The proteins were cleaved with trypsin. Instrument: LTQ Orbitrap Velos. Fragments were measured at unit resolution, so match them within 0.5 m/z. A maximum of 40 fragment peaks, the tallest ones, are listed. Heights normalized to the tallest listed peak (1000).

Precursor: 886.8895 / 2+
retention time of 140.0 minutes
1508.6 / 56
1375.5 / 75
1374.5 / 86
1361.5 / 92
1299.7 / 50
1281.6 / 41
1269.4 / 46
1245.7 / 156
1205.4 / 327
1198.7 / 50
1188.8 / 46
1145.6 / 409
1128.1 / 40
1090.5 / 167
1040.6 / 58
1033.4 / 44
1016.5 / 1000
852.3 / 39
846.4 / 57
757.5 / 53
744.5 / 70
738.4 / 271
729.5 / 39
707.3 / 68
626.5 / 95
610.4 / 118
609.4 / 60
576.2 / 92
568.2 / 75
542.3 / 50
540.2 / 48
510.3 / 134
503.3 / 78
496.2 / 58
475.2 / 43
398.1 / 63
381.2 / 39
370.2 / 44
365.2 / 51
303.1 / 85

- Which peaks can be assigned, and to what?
  303.1 is y3, 475.2 is y5, 540.2 is a5, 568.2 is b5, 576.2 is y6, 707.3 is y7, 852.3 is y8-H2O, 1033.4 is y9, 1090.5 is y10, 1205.4 is y11, 1361.5 is y13, 1508.6 is y14

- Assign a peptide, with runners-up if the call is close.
  TYFGVDGYYMTGDGAR (0.99)

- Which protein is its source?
  Acetyl-coenzyme A synthetase (LDHU3_23.0810, A0A6J8FBF1), residues 540 to 555; the same sequence is also encoded elsewhere (other genes: 9).